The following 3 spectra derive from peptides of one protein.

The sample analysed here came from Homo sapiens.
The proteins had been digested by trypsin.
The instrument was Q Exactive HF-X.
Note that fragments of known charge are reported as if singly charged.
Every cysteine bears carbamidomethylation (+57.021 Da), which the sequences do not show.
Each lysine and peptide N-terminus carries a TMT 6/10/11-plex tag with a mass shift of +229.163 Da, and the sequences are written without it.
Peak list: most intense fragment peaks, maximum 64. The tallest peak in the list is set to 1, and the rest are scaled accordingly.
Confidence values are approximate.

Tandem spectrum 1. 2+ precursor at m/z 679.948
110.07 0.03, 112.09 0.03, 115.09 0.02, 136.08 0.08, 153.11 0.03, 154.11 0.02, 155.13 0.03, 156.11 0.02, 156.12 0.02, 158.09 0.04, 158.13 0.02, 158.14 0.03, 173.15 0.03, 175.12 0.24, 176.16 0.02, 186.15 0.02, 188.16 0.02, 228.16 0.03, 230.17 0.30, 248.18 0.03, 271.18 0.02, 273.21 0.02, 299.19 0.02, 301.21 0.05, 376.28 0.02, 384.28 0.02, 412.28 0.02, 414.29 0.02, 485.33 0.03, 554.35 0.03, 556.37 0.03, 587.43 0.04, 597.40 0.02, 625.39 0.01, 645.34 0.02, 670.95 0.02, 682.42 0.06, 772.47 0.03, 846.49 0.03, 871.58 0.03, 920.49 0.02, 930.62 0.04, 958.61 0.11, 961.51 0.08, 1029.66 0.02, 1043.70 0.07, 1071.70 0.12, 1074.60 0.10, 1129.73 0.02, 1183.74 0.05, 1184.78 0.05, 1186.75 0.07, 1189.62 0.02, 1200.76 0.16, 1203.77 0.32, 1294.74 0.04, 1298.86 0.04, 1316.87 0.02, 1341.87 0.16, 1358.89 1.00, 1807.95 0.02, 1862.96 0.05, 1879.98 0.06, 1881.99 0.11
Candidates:
  KLGNSLLR	secure
Fragment ions: 112.09 is immonium R-NH3; 158.09 is y1-NH3; 175.12 is y1; 230.17 is tag ion; 271.18 is y2-NH3; 587.43 is b1; 670.95 is parent-H2O(2+); 772.47 is y7; 871.58 is b4; 930.62 is a5; 958.61 is b5; 1043.70 is a6; 1071.70 is b6; 1184.78 is b7; 1358.89 is parent

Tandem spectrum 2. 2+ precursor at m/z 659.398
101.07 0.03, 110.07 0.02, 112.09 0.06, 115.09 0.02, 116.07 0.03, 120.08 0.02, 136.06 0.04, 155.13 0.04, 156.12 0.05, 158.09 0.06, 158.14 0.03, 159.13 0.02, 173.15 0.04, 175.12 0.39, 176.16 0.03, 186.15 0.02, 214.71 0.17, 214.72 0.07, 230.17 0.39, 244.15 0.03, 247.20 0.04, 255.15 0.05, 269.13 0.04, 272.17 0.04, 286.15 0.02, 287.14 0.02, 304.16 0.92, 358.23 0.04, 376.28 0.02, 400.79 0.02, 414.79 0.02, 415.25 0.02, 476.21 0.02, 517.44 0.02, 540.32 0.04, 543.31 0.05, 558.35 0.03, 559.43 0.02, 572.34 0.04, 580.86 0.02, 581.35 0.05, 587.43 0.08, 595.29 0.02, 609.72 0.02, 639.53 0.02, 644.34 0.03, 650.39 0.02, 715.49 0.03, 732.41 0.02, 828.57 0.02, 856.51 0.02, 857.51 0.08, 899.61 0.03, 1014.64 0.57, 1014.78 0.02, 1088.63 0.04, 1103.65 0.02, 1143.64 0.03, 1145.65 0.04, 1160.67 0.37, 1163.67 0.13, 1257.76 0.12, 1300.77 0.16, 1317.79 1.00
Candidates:
  KQLADER	probable
Fragment ions: 101.07 is immonium Q; 112.09 is immonium R-NH3; 158.09 is y1-NH3; 175.12 is y1; 230.17 is tag ion; 286.15 is y2-H2O; 287.14 is y2-NH3; 304.16 is y2; 559.43 is a1; 572.34 is b6(2+); 587.43 is b1; 650.39 is parent-H2O(2+); 715.49 is b2; 828.57 is b3; 899.61 is b4; 1014.64 is b5; 1317.79 is parent

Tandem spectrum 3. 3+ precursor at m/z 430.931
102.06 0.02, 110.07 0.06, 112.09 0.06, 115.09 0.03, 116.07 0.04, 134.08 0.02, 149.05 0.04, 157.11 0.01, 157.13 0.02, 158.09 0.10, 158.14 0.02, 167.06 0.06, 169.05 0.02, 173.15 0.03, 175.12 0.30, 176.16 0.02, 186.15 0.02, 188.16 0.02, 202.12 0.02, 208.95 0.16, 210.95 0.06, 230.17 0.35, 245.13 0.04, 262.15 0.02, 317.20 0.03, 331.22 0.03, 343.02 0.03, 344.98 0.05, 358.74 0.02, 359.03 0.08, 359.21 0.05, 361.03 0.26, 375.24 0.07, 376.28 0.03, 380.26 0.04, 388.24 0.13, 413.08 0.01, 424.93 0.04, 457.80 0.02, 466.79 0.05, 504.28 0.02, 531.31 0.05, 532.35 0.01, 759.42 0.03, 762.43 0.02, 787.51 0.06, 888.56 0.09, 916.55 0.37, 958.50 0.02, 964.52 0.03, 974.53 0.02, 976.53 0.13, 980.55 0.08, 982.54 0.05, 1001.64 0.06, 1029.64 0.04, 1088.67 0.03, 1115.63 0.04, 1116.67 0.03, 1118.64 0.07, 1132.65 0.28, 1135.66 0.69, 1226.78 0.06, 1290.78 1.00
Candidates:
  EKAELSR	secure
Fragment ions: 102.06 is immonium E; 112.09 is immonium R-NH3; 157.11 is y1-H2O; 158.09 is y1-NH3; 175.12 is y1; 230.17 is tag ion; 245.13 is y2-NH3; 262.15 is y2; 331.22 is a1; 358.74 is b2(2+); 359.21 is b1; 375.24 is y3; 424.93 is parent-H2O(3+); 466.79 is y6(2+); 504.28 is y4; 787.51 is b3; 888.56 is a4; 916.55 is b4; 1001.64 is a5; 1029.64 is b5; 1088.67 is a6; 1116.67 is b6; 1290.78 is parent

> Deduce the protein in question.
Nuclear mitotic apparatus protein 1 (NUMA1, Q14980).